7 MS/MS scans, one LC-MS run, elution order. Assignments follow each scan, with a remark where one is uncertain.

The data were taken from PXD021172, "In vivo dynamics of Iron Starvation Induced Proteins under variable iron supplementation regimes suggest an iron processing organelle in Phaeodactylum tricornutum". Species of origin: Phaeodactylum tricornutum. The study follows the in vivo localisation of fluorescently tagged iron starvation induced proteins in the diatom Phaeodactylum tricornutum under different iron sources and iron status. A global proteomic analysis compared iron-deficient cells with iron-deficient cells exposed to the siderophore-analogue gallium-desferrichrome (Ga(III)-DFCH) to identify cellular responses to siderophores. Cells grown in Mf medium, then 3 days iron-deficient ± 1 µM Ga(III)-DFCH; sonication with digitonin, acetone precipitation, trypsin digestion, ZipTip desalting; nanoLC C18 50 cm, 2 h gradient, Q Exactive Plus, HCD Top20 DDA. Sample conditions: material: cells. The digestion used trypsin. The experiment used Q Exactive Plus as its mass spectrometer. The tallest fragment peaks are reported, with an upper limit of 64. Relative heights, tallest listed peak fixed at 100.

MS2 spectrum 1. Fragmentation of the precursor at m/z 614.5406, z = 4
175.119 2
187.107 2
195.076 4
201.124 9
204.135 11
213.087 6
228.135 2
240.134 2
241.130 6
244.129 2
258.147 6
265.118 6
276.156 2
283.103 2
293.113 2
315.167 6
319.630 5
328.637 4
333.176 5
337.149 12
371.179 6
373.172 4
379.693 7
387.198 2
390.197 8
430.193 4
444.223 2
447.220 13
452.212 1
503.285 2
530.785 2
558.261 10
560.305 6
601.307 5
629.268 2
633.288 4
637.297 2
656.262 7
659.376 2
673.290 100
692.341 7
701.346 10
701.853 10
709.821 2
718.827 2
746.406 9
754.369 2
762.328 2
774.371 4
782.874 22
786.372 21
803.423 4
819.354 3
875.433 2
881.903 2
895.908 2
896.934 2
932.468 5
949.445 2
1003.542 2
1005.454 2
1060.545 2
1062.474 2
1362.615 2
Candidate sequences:
1. TREGNDLYEEMK(glut)ESGVINEK, 35%
Peak annotations:
mz,ion
228.135,int. IN
241.130,b2-17
244.129,int. SGV
258.147,y2-18
265.118,int. YE-28
276.156,y2
293.113,int. YE
328.637,b6-17^2+
337.149,b6^2+
373.172,y3-17
387.198,b3
390.197,y3
444.223,b4
503.285,y4
558.261,b5
633.288,y15^3+
656.262,b6-17
659.376,y6
673.290,b6
746.406,y7
786.372,b7
875.433,y8
949.445,b8

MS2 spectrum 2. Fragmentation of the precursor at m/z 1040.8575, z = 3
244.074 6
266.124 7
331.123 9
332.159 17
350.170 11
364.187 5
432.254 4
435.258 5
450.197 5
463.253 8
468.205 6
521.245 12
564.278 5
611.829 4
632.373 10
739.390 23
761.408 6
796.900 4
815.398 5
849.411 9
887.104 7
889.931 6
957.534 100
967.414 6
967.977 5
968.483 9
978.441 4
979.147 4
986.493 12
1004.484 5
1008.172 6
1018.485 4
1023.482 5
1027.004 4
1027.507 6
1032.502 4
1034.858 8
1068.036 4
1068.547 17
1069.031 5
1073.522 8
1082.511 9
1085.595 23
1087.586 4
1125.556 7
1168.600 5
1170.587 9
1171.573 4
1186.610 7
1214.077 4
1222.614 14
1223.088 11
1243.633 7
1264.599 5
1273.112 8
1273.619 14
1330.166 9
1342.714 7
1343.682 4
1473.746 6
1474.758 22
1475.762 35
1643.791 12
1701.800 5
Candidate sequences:
1. VSYILTH(cam)DSIGVGEDGPTHQPVETVSGLR, 70%
Peak annotations:
mz,ion
266.124,int. HQ
332.159,b3-18
350.170,b3
364.187,int. SYI
432.254,y4
435.258,a4
463.253,b4
611.829,y11^2+
632.373,y6
739.390,y14^2+
761.408,y7
796.900,y15^2+
889.931,y17^2+
957.534,y9
967.977,y19^2+
968.483,b8-18
986.493,b8
1018.485,b19^2+
1034.858,p-18^3+
1068.036,y21^2+
1073.522,b9
1082.511,b20^2+
1085.595,y10
1125.556,y22^2+
1168.600,b10-18
1171.573,b22-18^2+
1186.610,b10
1214.077,y23-17^2+
1243.633,b11
1264.599,y24-17^2+
1273.112,y24^2+
1273.619,y24^2+ isotope
1342.714,b12
1473.746,b28^2+
1643.791,b15

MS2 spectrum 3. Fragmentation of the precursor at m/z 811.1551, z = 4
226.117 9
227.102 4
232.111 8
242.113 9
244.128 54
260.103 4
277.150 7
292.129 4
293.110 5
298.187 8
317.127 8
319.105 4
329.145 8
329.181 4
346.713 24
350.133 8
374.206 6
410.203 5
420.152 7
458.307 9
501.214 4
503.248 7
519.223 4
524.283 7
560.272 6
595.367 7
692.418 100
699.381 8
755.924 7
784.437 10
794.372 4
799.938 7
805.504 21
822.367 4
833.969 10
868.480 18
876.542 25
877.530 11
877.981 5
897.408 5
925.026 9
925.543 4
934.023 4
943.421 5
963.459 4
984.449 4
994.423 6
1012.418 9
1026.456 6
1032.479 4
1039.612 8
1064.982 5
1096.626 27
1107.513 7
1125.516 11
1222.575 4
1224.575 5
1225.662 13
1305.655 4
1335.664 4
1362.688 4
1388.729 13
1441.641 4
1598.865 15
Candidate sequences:
1. TTGC(cam)VLDSGDGVSH(cam)TVPIYEGYALPHAVIR, 20%
2. TTGC(cam)VLD(cam)SGDGVSHTVPIYEGYALPHAVIR, 10%
3. TTGC(cam)VLDSGD(cam)GVSHTVPIYEGYALPHAVIR, 10%
Too few site-determining ions to place the modification firmly.
Peak annotations for the leading candidate:
mz,ion
226.117,int. GVS-18
242.113,b3-18
244.128,int. GVS
292.129,int. GYA
293.110,int. YE
298.187,y5^2+
317.127,int. GC(cam)V
319.105,int. TGC(cam)
329.145,int. GDGV
346.713,y6^2+
350.133,int. YEG
374.206,int. PIY
420.152,b4
458.307,y4
501.214,b5-18
503.248,int. PIYE
519.223,b5
560.272,int. PIYEG
595.367,y5
692.418,y6
799.938,y14^2+
805.504,y7
822.367,b16^2+
876.542,y8
1039.612,y9
1096.626,y10
1225.662,y11
1305.655,y24^2+
1388.729,y12
1598.865,y14

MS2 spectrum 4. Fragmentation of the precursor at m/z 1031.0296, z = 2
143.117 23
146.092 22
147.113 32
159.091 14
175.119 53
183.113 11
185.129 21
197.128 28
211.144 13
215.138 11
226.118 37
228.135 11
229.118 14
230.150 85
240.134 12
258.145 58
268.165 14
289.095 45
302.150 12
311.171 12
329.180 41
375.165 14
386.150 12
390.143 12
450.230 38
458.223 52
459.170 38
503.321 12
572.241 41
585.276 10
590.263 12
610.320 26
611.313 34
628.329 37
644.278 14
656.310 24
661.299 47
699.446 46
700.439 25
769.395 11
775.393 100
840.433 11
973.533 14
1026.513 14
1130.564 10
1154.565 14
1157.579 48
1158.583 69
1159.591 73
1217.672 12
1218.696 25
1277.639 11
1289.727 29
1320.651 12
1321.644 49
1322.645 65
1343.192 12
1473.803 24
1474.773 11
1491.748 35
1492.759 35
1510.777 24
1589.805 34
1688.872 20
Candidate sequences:
1. (cam)-SIAELGIYPAVDPLDSTSR, 70%
Peak annotations:
mz,ion
175.119,y1
230.150,a2
240.134,b2-18
258.145,b2
268.165,int. PAV
311.171,b3-18
329.180,b3
450.230,y4
458.223,b4
610.320,b6-18
628.329,b6
775.393,y7
1157.579,y11
1320.651,y12

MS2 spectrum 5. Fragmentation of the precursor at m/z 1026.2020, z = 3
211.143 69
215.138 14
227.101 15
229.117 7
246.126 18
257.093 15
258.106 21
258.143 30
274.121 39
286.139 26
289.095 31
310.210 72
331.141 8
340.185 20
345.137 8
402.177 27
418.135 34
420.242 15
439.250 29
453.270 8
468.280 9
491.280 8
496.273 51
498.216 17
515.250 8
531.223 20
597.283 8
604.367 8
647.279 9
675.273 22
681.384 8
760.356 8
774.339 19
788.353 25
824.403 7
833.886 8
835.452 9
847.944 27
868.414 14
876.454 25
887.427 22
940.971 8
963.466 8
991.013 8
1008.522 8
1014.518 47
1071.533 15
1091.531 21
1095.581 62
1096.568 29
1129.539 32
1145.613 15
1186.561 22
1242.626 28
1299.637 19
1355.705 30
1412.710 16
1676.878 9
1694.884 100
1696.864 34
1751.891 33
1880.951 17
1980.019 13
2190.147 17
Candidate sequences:
1. IC(cam)QESGLVPIVE(cam)PEILIDGTHDLATTAK, 75%
Peak annotations:
mz,ion
211.143,int. PI
227.101,int. PE
229.117,int. ID
246.126,a2
258.106,int. QE
258.143,int. SGL
274.121,b2
286.139,int. VE(cam)
289.095,int. C(cam)Q
310.210,int. LVP
340.185,int. PEI
345.137,int. QES
402.177,b3
418.135,int. C(cam)QE
420.242,y4
453.270,int. PEIL
491.280,y5
496.273,int. PIVE(cam)
531.223,b4
604.367,y6
647.279,a6
675.273,b6
788.353,b7
847.944,y16^2+
887.427,b8
940.971,y17^2+
1014.518,y10
1095.581,y20^2+
1129.539,y11
1242.626,y12
1355.705,y13
1676.878,y16-18
1694.884,y16
1880.951,y17
1980.019,y18
2190.147,y20

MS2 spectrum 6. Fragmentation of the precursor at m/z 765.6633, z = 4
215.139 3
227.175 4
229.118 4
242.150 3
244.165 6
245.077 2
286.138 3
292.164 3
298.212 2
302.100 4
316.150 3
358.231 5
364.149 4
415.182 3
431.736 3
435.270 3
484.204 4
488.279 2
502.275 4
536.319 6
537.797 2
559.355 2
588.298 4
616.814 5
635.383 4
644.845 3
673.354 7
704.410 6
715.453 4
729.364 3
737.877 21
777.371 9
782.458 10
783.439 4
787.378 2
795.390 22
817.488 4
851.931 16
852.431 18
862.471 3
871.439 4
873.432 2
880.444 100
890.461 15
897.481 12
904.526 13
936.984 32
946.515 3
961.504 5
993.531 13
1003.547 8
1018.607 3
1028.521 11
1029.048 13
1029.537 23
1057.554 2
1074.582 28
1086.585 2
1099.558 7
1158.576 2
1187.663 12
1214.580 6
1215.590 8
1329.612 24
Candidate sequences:
1. YKELQDIIAILGIDELSEED(cam)RLTVAR, 25%
2. YKELQDIIAILGIDELSE(cam)EDRLTVAR, 25%
3. YKELQDIIAILGIDELSEE(cam)DRLTVAR, 20%
Too few site-determining ions to place the modification firmly.
Peak annotations for the leading candidate:
mz,ion
215.139,int. LT
227.175,int. II
229.118,int. DI
242.150,int. LQ
245.077,int. DE
286.138,int. GID
292.164,b2
298.212,int. IIA
302.100,int. ED(cam)
358.231,y6^2+
415.182,int. GIDE
502.275,b8^2+
537.797,b9^2+
559.355,y5
616.814,y10^2+
673.354,y11^2+
715.453,y6
729.364,y12-17^2+
737.877,y12^2+
777.371,b6
795.390,y13^2+
851.931,y14^2+
852.431,y14^2+ isotope
871.439,y15-18^2+
873.432,b7-17
880.444,y15^2+
890.461,b7
936.984,y16^2+
993.531,y17^2+
1003.547,b8
1029.048,y18^2+
1057.554,b9-17
1074.582,b9
1187.663,b10
1215.590,y10-17

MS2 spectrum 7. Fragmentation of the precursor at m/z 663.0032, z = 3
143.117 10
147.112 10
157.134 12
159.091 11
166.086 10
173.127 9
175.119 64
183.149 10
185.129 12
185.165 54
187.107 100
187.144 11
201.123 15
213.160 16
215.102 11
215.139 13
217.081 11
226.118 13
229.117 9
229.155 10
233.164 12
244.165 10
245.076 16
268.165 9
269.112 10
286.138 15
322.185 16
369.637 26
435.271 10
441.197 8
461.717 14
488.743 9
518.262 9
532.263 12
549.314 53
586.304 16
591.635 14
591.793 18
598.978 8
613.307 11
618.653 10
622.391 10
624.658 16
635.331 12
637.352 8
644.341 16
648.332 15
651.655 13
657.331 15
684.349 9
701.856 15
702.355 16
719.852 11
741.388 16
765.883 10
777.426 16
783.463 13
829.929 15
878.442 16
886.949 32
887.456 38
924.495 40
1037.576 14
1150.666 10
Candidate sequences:
1. DVNKQDVLLFIDNIFR plus a calcium ion in place of two protons (+37.947 Da), site not determined, 90%
Peak annotations:
mz,ion
175.119,y1
185.165,int. VL-28
187.107,a2
201.123,int. ID-28
213.160,int. VL
215.102,b2
229.117,int. ID
322.185,y2
369.637,b6^2+
435.271,y3
532.263,b9^2+
549.314,y4
591.635,y14^3+
624.658,y15^3+
657.331,p-17^3+
701.856,y11^2+
702.355,y11^2+ isotope
719.852,b12^2+
765.883,y12^2+
777.426,y6
829.929,y13^2+
878.442,y14-17^2+
886.949,y14^2+
887.456,y14^2+ isotope
924.495,y7
1037.576,y8
1150.666,y9